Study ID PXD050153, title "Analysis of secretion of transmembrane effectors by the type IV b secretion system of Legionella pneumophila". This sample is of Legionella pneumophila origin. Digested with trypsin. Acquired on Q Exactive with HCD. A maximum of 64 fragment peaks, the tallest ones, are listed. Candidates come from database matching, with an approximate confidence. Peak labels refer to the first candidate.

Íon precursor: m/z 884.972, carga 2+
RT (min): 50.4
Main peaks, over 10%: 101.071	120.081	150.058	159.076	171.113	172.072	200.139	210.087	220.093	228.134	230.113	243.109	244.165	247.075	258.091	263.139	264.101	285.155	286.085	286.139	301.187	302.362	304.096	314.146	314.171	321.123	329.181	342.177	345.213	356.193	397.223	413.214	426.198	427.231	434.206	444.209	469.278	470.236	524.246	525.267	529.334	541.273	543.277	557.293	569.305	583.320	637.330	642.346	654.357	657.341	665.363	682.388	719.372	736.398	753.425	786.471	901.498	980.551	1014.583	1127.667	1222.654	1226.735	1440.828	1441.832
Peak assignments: 101.071: imm. Q; 150.058: y1; 200.139: a2; 228.134: b2; 247.075: y2-NH3; 264.101: y2; 285.155: int. IGN; 304.096: y3-NH3; 314.146: int. NAQ; 321.123: y3; 342.177: b3; 356.193: int. LNQ; 413.214: b4; 427.231: int. LNAQ; 434.206: y4; 469.278: int. LNQI; 470.236: int. NLNQ; 524.246: b5-NH3; 541.273: b5; 637.330: b6-NH3; 654.357: b6; 736.398: b7-NH3; 753.425: b7; 980.551: b9; 1222.654: b11
Peptide: NLNAQIVNLNQIIGNM (confidence 99%)
PTMs: none
Formula: C75H129N23O24S
Monoisotopic mass: 1767.9302 Da
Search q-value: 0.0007
Peptide ends: one end was not made by the enzyme